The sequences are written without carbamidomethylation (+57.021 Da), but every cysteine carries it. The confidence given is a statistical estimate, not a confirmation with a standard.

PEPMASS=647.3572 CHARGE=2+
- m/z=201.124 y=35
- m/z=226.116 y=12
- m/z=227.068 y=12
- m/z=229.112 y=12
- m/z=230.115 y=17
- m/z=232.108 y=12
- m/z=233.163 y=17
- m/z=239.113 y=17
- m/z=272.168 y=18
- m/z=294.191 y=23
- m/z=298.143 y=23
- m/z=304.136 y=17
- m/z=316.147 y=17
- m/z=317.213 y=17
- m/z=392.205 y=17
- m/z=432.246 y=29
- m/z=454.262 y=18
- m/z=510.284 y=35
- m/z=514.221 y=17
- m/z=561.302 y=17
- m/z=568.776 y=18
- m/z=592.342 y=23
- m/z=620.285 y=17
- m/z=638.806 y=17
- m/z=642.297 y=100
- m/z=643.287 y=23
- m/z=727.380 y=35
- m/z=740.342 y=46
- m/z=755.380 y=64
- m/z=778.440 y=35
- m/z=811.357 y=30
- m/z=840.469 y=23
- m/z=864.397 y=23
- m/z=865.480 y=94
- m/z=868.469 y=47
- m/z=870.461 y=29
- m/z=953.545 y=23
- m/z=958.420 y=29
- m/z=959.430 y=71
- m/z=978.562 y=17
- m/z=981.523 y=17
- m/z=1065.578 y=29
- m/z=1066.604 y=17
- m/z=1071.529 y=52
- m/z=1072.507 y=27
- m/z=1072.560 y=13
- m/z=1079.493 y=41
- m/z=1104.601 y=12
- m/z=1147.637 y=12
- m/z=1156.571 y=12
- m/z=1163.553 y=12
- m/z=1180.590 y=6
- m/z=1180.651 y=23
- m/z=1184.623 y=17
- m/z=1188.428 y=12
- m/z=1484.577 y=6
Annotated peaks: 317.213 [y3]; 432.246 [y4]; 778.440 [y7]; 865.480 [y8]; 978.562 [y9]; 1065.578 [y10]; 1180.590 [y11]; 316.147 [b3]; 298.143 [b3-H2O]; 201.124 [a2]
Call: IDSLSAFKDAVK, 99%
Modifications: none | Elemental formula: C58H96N14O19 | Calculated monoisotopic mass: 1292.6976 Da | Explained intensity: 21% | Measured neutral mass: 1292.700 Da

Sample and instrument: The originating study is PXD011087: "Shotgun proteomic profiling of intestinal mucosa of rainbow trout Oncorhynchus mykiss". Sample source (organism): Oncorhynchus mykiss. Sample conditions: material: posterior intestinal mucosa; treatment: mock exposure (sterile tryptic soya broth); time: 3 days post exposure; extract: FASP tryptic digest. Digestion: trypsin. MS instrument: TripleTOF 5600.